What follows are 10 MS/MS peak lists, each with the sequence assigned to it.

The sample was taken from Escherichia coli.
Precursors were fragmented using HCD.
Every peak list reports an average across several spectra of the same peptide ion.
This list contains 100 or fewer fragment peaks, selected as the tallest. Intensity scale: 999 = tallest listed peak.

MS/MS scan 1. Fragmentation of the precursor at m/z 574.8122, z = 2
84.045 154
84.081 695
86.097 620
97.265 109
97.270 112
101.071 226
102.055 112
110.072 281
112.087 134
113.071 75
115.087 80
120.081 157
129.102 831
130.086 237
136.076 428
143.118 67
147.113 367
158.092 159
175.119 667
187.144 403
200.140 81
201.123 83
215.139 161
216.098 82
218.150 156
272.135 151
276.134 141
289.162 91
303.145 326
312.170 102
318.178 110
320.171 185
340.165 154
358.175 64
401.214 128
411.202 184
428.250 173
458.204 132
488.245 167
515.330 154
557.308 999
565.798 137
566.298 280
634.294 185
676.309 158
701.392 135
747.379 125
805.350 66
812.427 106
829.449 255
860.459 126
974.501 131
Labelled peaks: y1+ +R 175.119; y2+ +N 289.162; y4+ +LL 515.330; y6+ +GE 701.392; y7+ +Q 829.449; b2+ +YR 320.171; b5+ +QGE 634.294; b6+ +L 747.379; b7+ +L 860.459; b8+ +N 974.501; y1-NH3+ 158.092; y2-NH3+ 272.135; y7-NH3+ 812.427; b2-NH3+ 303.145; p-NH3++ 566.298; immonium E-H2O 84.045; immonium L/I 86.097; immonium Q 101.071; immonium E 102.055; immonium R-NH3 112.087; immonium Y 136.076
Shortlist: {"YRQGELLNR": 0.99}
Chemical formula: C49H81N17O15
Matched intensity: 42%
From protein: Glutathione/L-cysteine transport system ATP-binding/permease protein CydC (cydC, P23886)
Order not fixed by the main ion series: Y1-R2, G4-E5

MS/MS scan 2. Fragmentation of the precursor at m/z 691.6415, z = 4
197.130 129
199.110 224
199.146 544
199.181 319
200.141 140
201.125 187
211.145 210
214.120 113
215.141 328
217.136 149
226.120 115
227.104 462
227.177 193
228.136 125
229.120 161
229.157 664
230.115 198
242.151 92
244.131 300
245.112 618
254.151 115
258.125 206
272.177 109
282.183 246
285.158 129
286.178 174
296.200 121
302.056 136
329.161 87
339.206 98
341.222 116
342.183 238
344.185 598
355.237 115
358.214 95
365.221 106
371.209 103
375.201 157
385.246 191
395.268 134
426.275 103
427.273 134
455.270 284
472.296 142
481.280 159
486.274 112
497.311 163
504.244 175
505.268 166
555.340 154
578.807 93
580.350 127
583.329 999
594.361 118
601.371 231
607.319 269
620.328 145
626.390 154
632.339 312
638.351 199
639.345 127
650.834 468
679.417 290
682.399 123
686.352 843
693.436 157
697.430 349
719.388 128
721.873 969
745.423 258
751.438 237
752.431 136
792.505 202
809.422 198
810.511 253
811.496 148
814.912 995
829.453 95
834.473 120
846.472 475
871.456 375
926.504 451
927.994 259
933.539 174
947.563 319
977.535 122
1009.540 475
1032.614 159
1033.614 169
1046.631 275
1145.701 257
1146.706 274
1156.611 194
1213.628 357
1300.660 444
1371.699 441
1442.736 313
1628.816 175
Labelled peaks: y3+ +AER 375.201; y4+ +E 504.244; y5+ +K 632.339; y6+ +I 745.423; y7+ +T 846.472; y8+ +Y 1009.540; y8++ 505.268; y9+ +F 1156.611; y9++ 578.807; y10+ +G 1213.628; y10++ 607.319; y11+ +S 1300.660; y11++ 650.834; y12+ +A 1371.699; y12++ 686.352; y13+ +A 1442.736; y13++ 721.873; y14+ +W 1628.816; y14++ 814.912; y15++ +I 871.456; y16++ +I 927.994; y17++ +V 977.535; b2+ +VV 199.146; b7+ 626.390; b8+ +A 697.430; b9+ +I 810.511; y7-NH3+ 829.453; b3-H2O+ 282.183; b4-H2O+ 395.268; b8-H2O+ 679.417; b9-H2O+ 792.505; internal TI-H2O 197.130; internal II-CO 199.181; internal VT 201.125; internal AAA 214.120; internal TI 215.141; internal II 227.177; internal AAS 230.115; internal WA 258.125; internal AAAA 285.158; internal TIA 286.178; internal WAA 329.161; internal AAIV 355.237; internal IWA 371.209; internal VTIA 385.246
Shortlist: {"VVTIAAAAIVIIWAASGFYTIKEAER": 0.99}
Chemical formula: C130H207N31O35
Matched intensity: 53%
From protein: Modulator of FtsH protease HflK (hflK, P0ABC7)
Order not fixed by the main ion series: T3-A7, A24-R26

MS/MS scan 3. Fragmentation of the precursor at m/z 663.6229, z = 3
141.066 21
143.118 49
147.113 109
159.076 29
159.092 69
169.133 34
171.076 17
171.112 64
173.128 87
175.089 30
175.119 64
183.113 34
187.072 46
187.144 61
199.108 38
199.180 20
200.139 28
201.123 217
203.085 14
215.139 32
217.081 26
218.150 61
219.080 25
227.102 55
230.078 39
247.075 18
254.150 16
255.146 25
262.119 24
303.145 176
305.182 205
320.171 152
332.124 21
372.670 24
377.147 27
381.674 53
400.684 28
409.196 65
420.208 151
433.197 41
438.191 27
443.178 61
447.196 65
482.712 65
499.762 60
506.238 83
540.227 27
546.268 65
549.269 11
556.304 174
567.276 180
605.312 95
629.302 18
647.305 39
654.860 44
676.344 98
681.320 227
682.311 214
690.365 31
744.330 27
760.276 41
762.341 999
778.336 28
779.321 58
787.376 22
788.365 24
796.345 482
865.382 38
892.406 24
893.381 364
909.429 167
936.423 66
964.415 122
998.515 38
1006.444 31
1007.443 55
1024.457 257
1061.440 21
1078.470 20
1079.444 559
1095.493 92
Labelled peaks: y1+ +K 147.113; y2+ +A 218.150; y3+ +S 305.182; y4+ +D 420.208; y5+ +F 567.276; y6+ +N[+0.9840] 682.311; b2+ +YR 320.171; b4+ +PE 546.268; b6+ +TD 762.341; b6++ 381.674; b7+ +M 893.381; b7++ 447.196; b8+ +A 964.415; b8++ 482.712; b9+ +D 1079.444; b9++ 540.227; y2-H2O+ 200.139; y2-NH3+ 201.123; y5-H2O+ 549.269; y7-H2O+ 779.321; y8-H2O+ 892.406; y9-H2O+ 1007.443; y10-H2O+ 1078.470; b2-NH3+ 303.145; b5-H2O+ 629.302; b6-H2O+ 744.330; b6-H2O++ 372.670; b7-H2O++ 438.191; b9-H2O+ 1061.440; a7+ 865.382; a8+ 936.423; internal SA-H2O 141.066; internal SA 159.076; internal MA-CO 175.089; internal AD 187.072; internal PE-CO 199.108; internal MA 203.085; internal TD 217.081; internal DM-CO 219.080; internal PE 227.102; internal DM 247.075; internal PETD 443.178
Shortlist: {"YRPETDMADLDN[+0.9840]FDSAK": 0.99}
Chemical formula: C84H125N21O33S
Matched intensity: 62%
From protein: Lysine--tRNA ligase (lysS, P0A8N3)
Order not fixed by the main ion series: Y1-R2, P3-E4, T5-D6, L10-D11

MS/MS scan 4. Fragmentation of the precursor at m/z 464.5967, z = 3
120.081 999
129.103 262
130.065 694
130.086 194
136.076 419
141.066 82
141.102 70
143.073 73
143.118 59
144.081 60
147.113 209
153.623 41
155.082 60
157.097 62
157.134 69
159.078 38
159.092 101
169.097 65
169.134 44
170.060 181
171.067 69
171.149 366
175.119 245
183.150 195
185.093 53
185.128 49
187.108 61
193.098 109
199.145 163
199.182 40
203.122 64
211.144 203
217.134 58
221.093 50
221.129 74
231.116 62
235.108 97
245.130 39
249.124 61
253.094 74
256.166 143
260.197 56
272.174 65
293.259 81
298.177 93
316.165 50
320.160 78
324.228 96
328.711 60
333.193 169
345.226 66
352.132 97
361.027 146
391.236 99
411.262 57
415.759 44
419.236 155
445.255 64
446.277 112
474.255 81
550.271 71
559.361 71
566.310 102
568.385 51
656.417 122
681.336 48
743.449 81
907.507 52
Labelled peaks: y1+ +K 147.113; y2+ +W 333.193; y3+ +L 446.277; y4+ +L 559.361; y5+ +P 656.417; y5++ 328.711; y6+ +S 743.449; b2+ +VV 199.145; b3+ +G 256.166; b5+ +YM 550.271; y1-H2O+ 129.103; y1-NH3+ 130.086; y2-NH3+ 316.165; a2+ 171.149; internal SPL 298.177; internal VGY 320.160; internal PLL 324.228; internal GYM 352.132; internal SPLL 411.262; immonium Y 136.076; immonium W 159.092
Shortlist: {"VVGYMVSPLLWK": 0.99}
Chemical formula: C68H106N14O15S
Matched intensity: 36%
From protein: DNA topoisomerase 1 (topA, P06612)
Order not fixed by the main ion series: Y4-M5

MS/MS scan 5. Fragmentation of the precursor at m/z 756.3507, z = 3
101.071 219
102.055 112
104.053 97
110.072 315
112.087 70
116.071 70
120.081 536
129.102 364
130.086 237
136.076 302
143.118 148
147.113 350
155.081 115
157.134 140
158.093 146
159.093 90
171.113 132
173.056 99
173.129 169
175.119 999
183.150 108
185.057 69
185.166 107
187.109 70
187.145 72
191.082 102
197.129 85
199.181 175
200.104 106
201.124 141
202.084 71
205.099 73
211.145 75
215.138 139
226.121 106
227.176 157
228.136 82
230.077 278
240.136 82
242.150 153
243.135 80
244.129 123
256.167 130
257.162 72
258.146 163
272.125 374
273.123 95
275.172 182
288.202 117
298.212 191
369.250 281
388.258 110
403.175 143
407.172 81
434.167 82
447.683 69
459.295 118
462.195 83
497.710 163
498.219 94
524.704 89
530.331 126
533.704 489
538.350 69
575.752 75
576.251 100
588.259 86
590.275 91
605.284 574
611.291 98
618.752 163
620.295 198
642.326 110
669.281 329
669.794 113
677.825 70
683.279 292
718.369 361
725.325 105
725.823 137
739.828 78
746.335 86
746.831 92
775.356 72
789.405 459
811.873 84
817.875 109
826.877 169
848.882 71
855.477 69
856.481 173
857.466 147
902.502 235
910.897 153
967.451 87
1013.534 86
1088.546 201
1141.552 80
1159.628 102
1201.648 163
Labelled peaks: y1+ +R 175.119; y5+ 605.284; y6+ +L 718.369; y7+ +A 789.405; y8+ +L 902.502; y10+ +GE 1088.546; y11+ +L 1201.648; y12++ +D[+37.9559] 677.825; y16++ 848.882; b2+ +GD 173.056; b3+ +V 272.125; y1-NH3+ 158.093; y3-NH3+ 403.175; y5-NH3+ 588.259; y9-H2O+ 1013.534; y15-NH3++ 811.873; a3+ 244.129; internal ALG 242.150; internal LAL 298.212; immonium Q 101.071; immonium E 102.055; immonium M 104.053; immonium R-NH3 112.087; b3+ isotope 273.123
Shortlist: {"GDVLADGPSTDLGELALGQNMR with a potassium ion in place of a proton (+37.956 Da) (unlocalised)": 0.99}
From protein: DNA-directed RNA polymerase subunit beta (rpoB, P0A8V2)

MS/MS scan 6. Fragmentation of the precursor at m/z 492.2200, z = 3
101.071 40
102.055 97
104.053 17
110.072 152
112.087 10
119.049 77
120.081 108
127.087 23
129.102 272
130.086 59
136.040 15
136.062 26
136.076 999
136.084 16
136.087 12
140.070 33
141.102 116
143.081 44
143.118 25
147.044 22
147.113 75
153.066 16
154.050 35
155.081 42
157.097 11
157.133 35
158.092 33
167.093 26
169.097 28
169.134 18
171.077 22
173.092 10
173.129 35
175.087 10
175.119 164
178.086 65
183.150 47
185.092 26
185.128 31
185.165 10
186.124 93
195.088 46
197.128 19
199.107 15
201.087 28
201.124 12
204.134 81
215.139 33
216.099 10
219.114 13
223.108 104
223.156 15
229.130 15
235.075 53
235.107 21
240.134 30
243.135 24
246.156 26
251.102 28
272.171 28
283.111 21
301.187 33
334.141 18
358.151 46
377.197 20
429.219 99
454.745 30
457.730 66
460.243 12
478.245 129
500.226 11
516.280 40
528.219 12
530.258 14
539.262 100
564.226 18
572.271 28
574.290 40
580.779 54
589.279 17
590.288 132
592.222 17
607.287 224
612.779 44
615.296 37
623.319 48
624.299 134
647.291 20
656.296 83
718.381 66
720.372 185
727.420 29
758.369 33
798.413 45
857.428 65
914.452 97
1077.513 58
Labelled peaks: y1+ +R 175.119; y2+ +A 246.156; y3+ +M 377.197; y4+ +T 478.245; y5+ +E 607.287; y6+ +I 720.372; y7+ +H 857.428; y7++ 429.219; y8+ +G 914.452; y8++ 457.730; y9+ +Y 1077.513; y9++ 539.262; y10++ +M[+15.9949] 612.779; y11++ +S 656.296; b2+ +YS 251.102; y1-NH3+ 158.092; y2-NH3+ 229.130; y5-H2O+ 589.279; y9-H2O++ 530.258; y10-CH4SO++ 580.779; y11-CH4SO++ 624.299; y11-H2O++ 647.291; b3-CH4SO+ 334.141; a2+ 223.108; internal GH-CO 167.093; internal GH 195.088; internal IE-CO 215.139; internal SM[+15.9949] 235.075; internal IE 243.135; internal YGH 358.151; immonium E 102.055; immonium M 104.053; immonium H 110.072; immonium R-NH3 112.087; immonium Y 136.076
Shortlist: {"YSM[+15.9949]YGHIETMAR": 0.99}
Chemical formula: C63H95N17O20S2
Matched intensity: 58%
From protein: NAD(P)H dehydrogenase (quinone) (wrbA, P0A8G6)
Order not fixed by the main ion series: none

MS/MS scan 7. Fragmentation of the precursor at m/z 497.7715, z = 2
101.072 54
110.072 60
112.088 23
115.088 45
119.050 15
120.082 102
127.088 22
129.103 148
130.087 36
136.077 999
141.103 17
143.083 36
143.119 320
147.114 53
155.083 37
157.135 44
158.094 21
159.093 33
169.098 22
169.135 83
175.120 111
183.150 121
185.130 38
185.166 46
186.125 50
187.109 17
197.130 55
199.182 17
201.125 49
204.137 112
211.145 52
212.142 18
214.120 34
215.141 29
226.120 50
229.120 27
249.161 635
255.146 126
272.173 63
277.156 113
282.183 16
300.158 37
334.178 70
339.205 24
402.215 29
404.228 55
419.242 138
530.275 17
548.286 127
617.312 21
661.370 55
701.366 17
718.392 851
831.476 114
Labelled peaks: y1+ +R 175.120; y2+ +P 272.173; y3+ +F 419.242; y4+ +E 548.286; y5+ +L 661.370; y6+ +G 718.392; y7+ +L 831.476; b2+ +YL 277.156; b3+ +G 334.178; y1-NH3+ 158.094; y2-NH3+ 255.146; y3-NH3+ 402.215; y4-H2O+ 530.275; y6-NH3+ 701.366; a2+ 249.161; internal GLE 300.158; immonium R-NH3 112.088; immonium F 120.082; immonium Y 136.077
Shortlist: {"YLGLEFPR": 0.99}
Chemical formula: C48H71N11O12
Matched intensity: 66%
Order not fixed by the main ion series: none

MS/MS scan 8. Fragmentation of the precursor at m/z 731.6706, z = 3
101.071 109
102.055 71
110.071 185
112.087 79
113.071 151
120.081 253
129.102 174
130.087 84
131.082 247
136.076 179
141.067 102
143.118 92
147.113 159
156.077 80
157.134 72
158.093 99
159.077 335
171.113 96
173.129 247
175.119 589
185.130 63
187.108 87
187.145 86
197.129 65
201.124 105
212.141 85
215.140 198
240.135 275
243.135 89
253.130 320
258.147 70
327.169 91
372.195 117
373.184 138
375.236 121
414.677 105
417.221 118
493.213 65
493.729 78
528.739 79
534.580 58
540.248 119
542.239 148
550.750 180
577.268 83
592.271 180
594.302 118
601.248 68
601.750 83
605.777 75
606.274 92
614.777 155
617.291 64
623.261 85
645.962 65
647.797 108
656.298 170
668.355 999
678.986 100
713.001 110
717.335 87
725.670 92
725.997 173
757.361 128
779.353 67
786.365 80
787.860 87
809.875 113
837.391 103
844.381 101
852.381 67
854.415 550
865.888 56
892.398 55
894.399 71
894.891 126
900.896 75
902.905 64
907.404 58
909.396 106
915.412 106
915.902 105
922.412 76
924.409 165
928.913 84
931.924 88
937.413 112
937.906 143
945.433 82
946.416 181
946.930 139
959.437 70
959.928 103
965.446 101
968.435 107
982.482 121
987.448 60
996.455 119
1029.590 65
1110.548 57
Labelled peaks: y1+ +R 175.119; y5+ 594.302; y6+ +Y 757.361; y7+ +P 854.415; y8+ +Q 982.482; y9+ +Q 1110.548; y17++ 968.435; y17+++ 645.962; y18+++ +V 678.986; b2+ +GT 159.077; b3+ +V 258.147; y1-NH3+ 158.093; y3-H2O+ 372.195; y3-NH3+ 373.184; y5-NH3+ 577.268; y7-NH3+ 837.391; y8-NH3+ 965.446; y15-NH3++ 865.888; y16-H2O++ 915.902; y17-H2O++ 959.437; y17-NH3++ 959.928; b2-H2O+ 141.067; b3-H2O+ 240.135; b4-H2O+ 327.169; a2+ 131.082; p-H2O+++ 725.670; p-NH3+++ 725.997; immonium Q 101.071; immonium R-NH3 112.087; immonium F 120.081; immonium Y 136.076
Shortlist: {"GTVSTESGVLNQQPYGFNTR with a potassium ion in place of a proton (+37.956 Da); the site is not settled": 0.90}
From protein: Peroxiredoxin OsmC (osmC, P0C0L2)

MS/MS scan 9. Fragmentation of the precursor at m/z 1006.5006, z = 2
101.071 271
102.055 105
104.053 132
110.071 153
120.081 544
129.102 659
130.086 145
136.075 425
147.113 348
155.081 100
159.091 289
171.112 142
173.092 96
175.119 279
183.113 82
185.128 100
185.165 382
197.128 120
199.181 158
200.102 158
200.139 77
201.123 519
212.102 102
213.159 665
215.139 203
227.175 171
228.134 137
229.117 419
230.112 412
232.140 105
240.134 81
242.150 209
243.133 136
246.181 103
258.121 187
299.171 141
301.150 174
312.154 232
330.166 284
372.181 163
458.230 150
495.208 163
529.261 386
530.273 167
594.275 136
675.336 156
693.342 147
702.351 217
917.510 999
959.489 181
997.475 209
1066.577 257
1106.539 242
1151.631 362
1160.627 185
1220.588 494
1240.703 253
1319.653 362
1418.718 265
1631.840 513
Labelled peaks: y1+ +R 175.119; y2+ +G 232.140; y11+ 1106.539; y13+ +VN 1319.653; y14+ +V 1418.718; b4+ 495.208; b5+ +V 594.275; b6+ +V 693.342; b6-H2O+ 675.336; internal LGG 228.134; internal TEV-H2O 312.154; internal TEV 330.166; immonium Q 101.071; immonium E 102.055; immonium M 104.053; immonium Y 136.075
Shortlist: {"YTTEVVVNVGGTMQMLGGR": 0.90}
Chemical formula: C85H142N24O28S2
Matched intensity: 23%
From protein: Single-stranded DNA-binding protein (ssb, P0AGE0)
Order not fixed by the main ion series: Y1-E4, V7-N8, V9-G17

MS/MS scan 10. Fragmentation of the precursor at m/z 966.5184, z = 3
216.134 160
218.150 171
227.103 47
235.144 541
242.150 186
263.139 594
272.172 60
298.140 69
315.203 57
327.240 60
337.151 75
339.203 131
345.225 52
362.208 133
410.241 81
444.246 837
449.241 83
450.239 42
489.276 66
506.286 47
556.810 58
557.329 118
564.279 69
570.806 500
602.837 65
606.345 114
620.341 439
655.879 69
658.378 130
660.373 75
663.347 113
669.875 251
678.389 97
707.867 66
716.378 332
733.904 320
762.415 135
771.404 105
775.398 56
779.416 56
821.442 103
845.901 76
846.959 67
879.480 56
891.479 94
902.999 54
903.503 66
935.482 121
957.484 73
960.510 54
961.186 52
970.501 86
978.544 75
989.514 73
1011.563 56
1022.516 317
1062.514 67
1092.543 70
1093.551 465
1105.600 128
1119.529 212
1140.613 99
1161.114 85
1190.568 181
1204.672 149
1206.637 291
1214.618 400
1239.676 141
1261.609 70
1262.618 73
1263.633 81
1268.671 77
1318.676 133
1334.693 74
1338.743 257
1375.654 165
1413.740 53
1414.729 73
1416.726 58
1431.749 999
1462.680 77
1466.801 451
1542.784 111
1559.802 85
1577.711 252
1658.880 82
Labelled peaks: y2+ +AK 218.150; y4+ +PE 444.246; y5+ +L 557.329; y6+ +T 658.378; y7+ +Y 821.442; y8+ +N 935.482; y9+ +S 1022.516; y10+ +A 1093.551; y11+ +L 1206.637; y12+ +Q 1334.693; y13+ +P 1431.749; y13++ 716.378; y14+ +Q 1559.802; y15+ +V 1658.880; y16++ +V 879.480; y21++ 1161.114; y23++ +SK 1268.671; b2+ +YV 263.139; b3+ +V 362.208; b4+ +S 449.241; b9+ 1011.563; b9++ 506.286; b10+ +E 1140.613; b10++ 570.806; b11+ +V 1239.676; b11++ 620.341; b12+ +V 1338.743; b12++ 669.875; b13+ +Q 1466.801; b13++ 733.904; b16++ +PQL 902.999; y13-H2O+ 1413.740; y13-NH3+ 1414.729; y13-NH3++ 707.867; y14-NH3+ 1542.784; y14-H2O++ 771.404; a2+ 235.144; p-H2O+++ 960.510; internal SK 216.134; internal PE 227.103; internal QL 242.150; internal PEA 298.140; internal VSK 315.203; internal PQL 339.203; internal PQLA 410.241; internal PLSHE 564.279; internal PLSHEV 663.347; b4+ isotope 450.239; b16++ isotope 903.503
Shortlist: {"YVVSKPLSHEVVQPQLASNYTLPEAK": 0.99}
Chemical formula: C132H209N33O40
Matched intensity: 72%
From protein: Putative L,D-transpeptidase YafK (yafK, P0AA99)
Order not fixed by the main ion series: Y1-V2, P6-H9, P23-E24, A25-K26